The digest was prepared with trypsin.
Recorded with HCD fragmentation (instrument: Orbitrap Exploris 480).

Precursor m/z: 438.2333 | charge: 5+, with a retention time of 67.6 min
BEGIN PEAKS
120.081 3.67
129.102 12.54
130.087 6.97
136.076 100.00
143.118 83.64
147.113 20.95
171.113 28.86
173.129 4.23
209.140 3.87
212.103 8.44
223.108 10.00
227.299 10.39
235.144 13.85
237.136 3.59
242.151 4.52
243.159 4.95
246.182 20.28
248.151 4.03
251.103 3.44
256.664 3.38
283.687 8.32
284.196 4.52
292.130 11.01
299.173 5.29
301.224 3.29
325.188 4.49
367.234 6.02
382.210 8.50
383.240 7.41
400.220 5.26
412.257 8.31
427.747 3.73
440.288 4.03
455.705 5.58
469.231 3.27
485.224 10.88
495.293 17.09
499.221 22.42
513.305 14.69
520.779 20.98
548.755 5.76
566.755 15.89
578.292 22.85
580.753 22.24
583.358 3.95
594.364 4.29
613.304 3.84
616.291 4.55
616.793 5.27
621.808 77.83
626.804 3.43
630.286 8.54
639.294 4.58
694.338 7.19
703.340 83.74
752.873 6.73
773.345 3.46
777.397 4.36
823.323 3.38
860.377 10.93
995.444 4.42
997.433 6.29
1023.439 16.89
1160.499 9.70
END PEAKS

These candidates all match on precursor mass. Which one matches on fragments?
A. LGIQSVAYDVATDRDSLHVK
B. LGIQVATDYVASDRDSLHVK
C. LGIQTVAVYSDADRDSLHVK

LGIQTVAVYSDADRDSLHVK, labeled C.

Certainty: 0.99
Annotated peaks:
- y(1)-H2O, 129.102
- y(1)-NH3, 130.087
- imm Y, 136.076
- a(2), 143.118
- y(1), 147.113
- b(2), 171.113
- HV-CO internal, 209.140
- YS-CO internal, 223.108
- HV internal, 237.136
- IQ internal, 242.151
- y(2), 246.182
- YS internal, 251.103
- b(3), 284.196
- GIQ internal, 299.173
- y(3), 383.240
- GIQT internal, 400.220
- b(4), 412.257
- y(7)++, 427.747
- y(12)+++, 469.231
- b(5)-H2O, 495.293
- b(5), 513.305
- y(9)++, 520.779
- y(10)++, 578.292
- y(5), 583.358
- b(6)-H2O, 594.364
- y(11)++, 621.808
- y(12)-H2O++, 694.338
- y(12)++, 703.340
- y(13)++, 752.873